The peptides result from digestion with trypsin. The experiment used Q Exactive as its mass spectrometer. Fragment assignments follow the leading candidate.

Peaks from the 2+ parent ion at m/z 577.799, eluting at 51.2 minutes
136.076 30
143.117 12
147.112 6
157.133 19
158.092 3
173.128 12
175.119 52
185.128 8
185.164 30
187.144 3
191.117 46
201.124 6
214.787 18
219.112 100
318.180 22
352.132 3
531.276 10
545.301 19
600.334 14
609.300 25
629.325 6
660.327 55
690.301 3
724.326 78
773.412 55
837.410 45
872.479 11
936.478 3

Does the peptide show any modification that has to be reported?
Yes, this peptide has deamidation on N5 and oxidation on M8.

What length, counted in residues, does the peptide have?
Peptide length = 10 residues.

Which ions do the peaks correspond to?
y1 = 175.12, y5 = 609.30, y6 = 724.33, y7 = 837.41, y8 = 936.48, b2 = 219.11, b3 = 318.18, y1-NH3 = 158.09, y5-CH4SO = 545.30, y6-CH4SO = 660.33, y7-CH4SO = 773.41, y8-CH4SO = 872.48, a2 = 191.12

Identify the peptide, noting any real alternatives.
FAVLN[Deamidated]SVM[Oxidation]TR
Match probability: 0.99

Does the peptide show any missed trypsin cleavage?
None present.

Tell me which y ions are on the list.
y1, y5, y6, y7 and y8.